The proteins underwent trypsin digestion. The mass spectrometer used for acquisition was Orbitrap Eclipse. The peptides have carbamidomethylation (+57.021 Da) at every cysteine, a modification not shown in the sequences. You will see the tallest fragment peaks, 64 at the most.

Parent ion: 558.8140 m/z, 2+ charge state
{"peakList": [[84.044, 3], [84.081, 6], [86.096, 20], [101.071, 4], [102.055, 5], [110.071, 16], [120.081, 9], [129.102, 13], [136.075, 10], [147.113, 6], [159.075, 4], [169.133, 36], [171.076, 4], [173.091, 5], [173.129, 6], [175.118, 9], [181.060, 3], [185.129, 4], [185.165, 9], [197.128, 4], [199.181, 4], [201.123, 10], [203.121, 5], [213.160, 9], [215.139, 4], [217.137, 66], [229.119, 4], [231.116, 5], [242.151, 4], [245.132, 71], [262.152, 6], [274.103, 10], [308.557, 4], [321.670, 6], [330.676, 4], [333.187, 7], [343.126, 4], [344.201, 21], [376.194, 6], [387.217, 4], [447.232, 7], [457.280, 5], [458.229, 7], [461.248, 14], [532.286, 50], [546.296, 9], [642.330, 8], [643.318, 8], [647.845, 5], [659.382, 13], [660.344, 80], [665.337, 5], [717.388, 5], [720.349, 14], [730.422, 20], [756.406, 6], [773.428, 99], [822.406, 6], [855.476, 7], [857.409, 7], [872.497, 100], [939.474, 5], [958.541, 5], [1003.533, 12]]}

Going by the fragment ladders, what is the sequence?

Precursor m/z = 558.8140, charge = 2+, neutral mass = 1115.613 Da.

y series, reading in from the C-terminus, initial value water plus a proton (19.018):
y1 175.118: +156.100 = R
y2 262.152: +87.034 = S
y3 333.187: +71.035 = A
y4 461.248: +128.061 = Q
y5 532.286: +71.038 = A
y6 660.344: +128.058 = Q
y7 773.428: +113.084 = L/I
y8 872.497: +99.069 = V
y9 1003.533: +131.036 = M
Whole peptide (MH+) minus the last y ion: 113.09 = L/I

The b-ion series, read from the N-terminus, with a start of 1.007 (one proton):
b2 245.132: +244.125 = a gap that could be F + P, or L/I + M
b3 344.201: +99.069 = V
b4 457.280: +113.079 = L/I
b(n) 855.476: +398.196 = an unassigned stretch
Remainder from the last b ion to MH+ minus water: 243.13 = a gap that could be D + K, or R + S

Peptide match LMVLQAQASR; calc. mass 1115.612 Da. The mass differences alone cannot distinguish L from I.

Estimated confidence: firm
Marked peaks:
872.497 y8
773.428 y7
660.344 y6
245.132 b2
217.137 a2
532.286 y5
344.201 b3
86.096 imm. L/I
461.248 y4
1003.533 y9
175.118 y1
185.165 internal VL-28
213.160 internal VL
643.318 y6-17
642.330 y6-18
855.476 b8
333.187 y3
321.670 y6-18(2+)
262.152 y2
756.406 y7-17
203.121 internal MV-28
231.116 internal MV
457.280 b4
159.075 internal AS
330.676 y6(2+)
101.071 imm. Q
242.151 internal LQ
387.217 y7(2+)
84.044 imm. Q-17